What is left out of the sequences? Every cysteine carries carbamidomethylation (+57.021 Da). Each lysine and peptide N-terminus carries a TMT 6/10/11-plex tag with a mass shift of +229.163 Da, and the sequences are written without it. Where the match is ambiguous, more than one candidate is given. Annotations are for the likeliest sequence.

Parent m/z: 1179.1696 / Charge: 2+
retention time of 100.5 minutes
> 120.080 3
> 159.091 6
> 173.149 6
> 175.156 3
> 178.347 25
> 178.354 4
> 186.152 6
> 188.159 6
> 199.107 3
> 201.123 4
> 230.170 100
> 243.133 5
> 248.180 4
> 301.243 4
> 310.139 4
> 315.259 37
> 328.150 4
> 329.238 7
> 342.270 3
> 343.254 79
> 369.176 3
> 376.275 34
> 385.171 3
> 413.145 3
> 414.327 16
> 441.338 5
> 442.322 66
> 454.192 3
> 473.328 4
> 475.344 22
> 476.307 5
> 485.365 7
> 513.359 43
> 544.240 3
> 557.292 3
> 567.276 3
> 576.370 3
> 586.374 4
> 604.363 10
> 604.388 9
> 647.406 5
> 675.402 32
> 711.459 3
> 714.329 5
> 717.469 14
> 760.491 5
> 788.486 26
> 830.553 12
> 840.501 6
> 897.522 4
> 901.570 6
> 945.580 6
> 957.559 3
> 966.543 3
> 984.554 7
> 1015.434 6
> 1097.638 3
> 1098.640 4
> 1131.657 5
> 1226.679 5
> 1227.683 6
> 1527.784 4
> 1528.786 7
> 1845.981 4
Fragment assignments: 159.091 = Imm-W; 199.107 = int. PT; 201.123 = int. SL; 230.170 = intact tag; 243.133 = int. LE; 310.139 = int. PTE-H2O; 315.259 = a1; 328.150 = int. PTE; 343.254 = b1; 376.275 = y1; 385.171 = int. PTEG; 414.327 = a2; 442.322 = b2; 475.344 = y2; 485.365 = a3; 513.359 = b3; 544.240 = int. LEWD; 586.374 = y3-H2O; 604.388 = y3; 711.459 = b5; 717.469 = y4; 830.553 = y5; 840.501 = b6; 897.522 = b7; 945.580 = y6; 966.543 = b8-H2O; 984.554 = b8; 1097.638 = b9; 1098.640 = b9 M+1; 1131.657 = y7; 1226.679 = b10; 1227.683 = b10 M+1; 1527.784 = b12
Peptide matches:
  LVAPTEGSLEWDILEVK (prob. 99%)
PTMs: only the fixed ones; Calculated mass: 2356.3296 Da; Mass error: -2.1 ppm; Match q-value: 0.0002; Protein: WD repeat-containing protein 41 (WDR41, Q9HAD4); Precursor neutral mass: 2356.325 Da; Order not fixed by the main ion series: P4-T5

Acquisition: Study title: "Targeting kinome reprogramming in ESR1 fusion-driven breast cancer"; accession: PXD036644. Species in the dataset: Homo sapiens and Mus musculus. The sample: material: patient-derived xenograft tumor; clinical group: ER-positive breast cancer; fraction: 04. Enzyme: trypsin. Note that the data were acquired on LTQ Orbitrap with HCD fragmentation.